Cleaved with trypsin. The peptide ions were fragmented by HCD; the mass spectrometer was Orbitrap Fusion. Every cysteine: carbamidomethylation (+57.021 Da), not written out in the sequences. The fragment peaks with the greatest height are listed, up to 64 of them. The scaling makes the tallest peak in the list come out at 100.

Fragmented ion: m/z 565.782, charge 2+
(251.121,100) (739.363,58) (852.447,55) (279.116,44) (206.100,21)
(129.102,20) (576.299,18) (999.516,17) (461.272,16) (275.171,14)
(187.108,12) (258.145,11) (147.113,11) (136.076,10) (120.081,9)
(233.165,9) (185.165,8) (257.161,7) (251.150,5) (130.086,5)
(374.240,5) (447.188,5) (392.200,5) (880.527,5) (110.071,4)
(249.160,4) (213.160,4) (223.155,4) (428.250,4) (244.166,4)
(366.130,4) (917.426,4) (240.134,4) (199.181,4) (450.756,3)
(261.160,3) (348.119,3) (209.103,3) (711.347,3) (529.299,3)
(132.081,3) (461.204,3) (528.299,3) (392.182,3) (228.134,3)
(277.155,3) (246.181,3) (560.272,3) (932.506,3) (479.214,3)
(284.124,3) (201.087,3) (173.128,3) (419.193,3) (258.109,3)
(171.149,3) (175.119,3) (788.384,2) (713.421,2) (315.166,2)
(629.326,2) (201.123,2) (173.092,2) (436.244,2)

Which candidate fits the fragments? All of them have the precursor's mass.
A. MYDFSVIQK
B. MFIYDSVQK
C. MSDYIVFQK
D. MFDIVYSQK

The answer is MFIYDSVQK, option B.

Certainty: 0.99
Marked peaks: 120.08 is immonium F; 129.10 is y1-H2O; 130.09 is y1-NH3; 136.08 is immonium Y; 147.11 is y1; 187.11 is int(SV); 228.13 is int(VQ); 233.17 is int(FI-CO); 249.16 is int(IY-CO); 251.12 is a2; 257.16 is y2-H2O; 258.15 is y2-NH3; 261.16 is int(FI); 275.17 is y2; 277.16 is int(IY); 279.12 is b2; 315.17 is int(SVQ); 348.12 is int(YDS-H2O); 366.13 is int(YDS); 374.24 is y3; 392.18 is int(IYD); 392.20 is b3; 461.27 is y4; 479.21 is int(IYDS); 576.30 is y5; 739.36 is y6; 852.45 is y7; 999.52 is y8